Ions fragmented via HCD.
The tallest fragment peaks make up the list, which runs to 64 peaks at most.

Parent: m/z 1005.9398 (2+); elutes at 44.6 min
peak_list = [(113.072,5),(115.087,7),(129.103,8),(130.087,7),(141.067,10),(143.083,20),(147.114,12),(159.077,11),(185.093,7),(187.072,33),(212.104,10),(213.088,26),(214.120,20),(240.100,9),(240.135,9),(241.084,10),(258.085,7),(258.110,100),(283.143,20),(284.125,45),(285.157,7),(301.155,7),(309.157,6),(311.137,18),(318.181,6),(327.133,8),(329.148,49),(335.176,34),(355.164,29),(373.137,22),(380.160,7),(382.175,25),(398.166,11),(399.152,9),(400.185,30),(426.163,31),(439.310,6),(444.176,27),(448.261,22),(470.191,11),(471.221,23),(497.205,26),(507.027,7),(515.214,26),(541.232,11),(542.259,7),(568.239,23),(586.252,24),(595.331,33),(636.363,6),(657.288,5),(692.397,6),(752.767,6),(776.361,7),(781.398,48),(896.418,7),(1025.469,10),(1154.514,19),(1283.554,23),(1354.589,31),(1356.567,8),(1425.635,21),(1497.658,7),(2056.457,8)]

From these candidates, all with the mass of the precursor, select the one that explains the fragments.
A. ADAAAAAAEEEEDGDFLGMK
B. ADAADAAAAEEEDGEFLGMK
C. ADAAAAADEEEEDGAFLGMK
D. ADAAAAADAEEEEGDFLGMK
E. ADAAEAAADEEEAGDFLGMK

Candidate B. Matched b and y ions: 10 for A, 18 for B, 12 for C, 16 for D and 7 for E.

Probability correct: 0.99
Interpreted peaks: 258.110: b3, 329.148: b4, 781.398: y7, 335.176: y3, 595.331: y5, 187.072: b2, 426.163: b5-H2O, 1354.589: y12, 444.176: b5, 497.205: b6-H2O, 515.214: b6, 586.252: b7, 1283.554: y11, 568.239: b7-H2O, 373.137: DAAD internal, 448.261: y4, 1425.635: y13, 214.120: AAA internal, 143.083: AA internal, 1154.514: y10, 311.137: b4-H2O, 147.114: y1, 159.077: a2, 1025.469: y9, 240.100: b3-H2O, 129.103: y1-H2O, 130.087: y1-NH3, 115.087: AA-CO internal, 896.418: y8, 285.157: AAAA internal, 301.155: a4, 318.181: FLG internal, 657.288: b8